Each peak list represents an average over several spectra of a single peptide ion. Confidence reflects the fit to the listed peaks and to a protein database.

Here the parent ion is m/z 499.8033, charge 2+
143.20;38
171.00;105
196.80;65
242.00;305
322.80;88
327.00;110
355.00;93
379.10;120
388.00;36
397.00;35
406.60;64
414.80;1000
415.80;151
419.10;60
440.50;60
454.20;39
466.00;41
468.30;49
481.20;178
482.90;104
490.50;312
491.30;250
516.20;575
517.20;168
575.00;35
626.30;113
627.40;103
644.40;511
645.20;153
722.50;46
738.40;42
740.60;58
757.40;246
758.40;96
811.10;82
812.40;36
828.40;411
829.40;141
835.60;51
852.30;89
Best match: GIAIKPTGNK (confidence 99%)
Mods: none; Share of listed intensity explained: 72%; Bonds covered: 7 of 9; Protein: PTS system glucose-specific EIIA component (crr, P69783); Location: 50-59
Peak labels: y4+ at 419.10, y5+ +P at 516.20, y6+ +K at 644.40, y6++ at 322.80, y7+ +I at 757.40, y7++ at 379.10, y8+ +A at 828.40, y8++ at 414.80, b2+ +GI at 171.00, b3+ +A at 242.00, b4+ +I at 355.00, b8+ at 738.40, b9+ +N at 852.30, y6-H2O+ at 626.30, p-H2O++ at 490.50, y5+ 13C at 517.20, y7+ 13C at 758.40, y8+ 13C at 829.40

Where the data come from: The analysed material came from Escherichia coli. MS2 fragmentation method: CID. The fragment scans are low resolution (about ±0.5 m/z).